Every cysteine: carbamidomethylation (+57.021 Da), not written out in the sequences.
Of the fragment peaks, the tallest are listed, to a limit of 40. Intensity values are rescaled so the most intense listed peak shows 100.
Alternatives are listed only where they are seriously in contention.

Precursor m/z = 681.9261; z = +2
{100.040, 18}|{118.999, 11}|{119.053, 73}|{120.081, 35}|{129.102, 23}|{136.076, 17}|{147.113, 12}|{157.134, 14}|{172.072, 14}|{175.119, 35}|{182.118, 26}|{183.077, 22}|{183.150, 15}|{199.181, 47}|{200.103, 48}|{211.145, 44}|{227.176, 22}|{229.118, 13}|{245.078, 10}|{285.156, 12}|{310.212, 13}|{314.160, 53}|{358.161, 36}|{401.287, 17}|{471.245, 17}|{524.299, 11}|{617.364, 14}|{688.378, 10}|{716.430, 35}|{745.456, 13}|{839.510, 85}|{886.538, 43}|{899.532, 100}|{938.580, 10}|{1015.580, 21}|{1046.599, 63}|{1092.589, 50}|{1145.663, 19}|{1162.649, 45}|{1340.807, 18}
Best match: LTPLVPNNLLLR, 0.90
Elemental formula: C63H111N17O16
Calculated monoisotopic mass: 1361.8395 Da
Backbone bonds with an ion: 4 of 11
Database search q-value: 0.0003
Taxon: Saccharomyces cerevisiae
Fragment assignments: 175.119 -> y1; 401.287 -> y3; 839.510 -> y7; 938.580 -> y8

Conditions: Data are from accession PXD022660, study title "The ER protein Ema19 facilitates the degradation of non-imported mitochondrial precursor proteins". Organisms in this study: Chlamydomonas reinhardtii and Saccharomyces cerevisiae. Recorded for this sample: material: cell lysate; medium: full medium with 2% glucose; extract: GFP-Trap co-immunoprecipitation, on-bead tryptic digest. The digest was prepared with trypsin. Instrument | Q Exactive HF. Peaks come from MaxQuant's processed lists, in which most multiply charged fragments are given as 1+.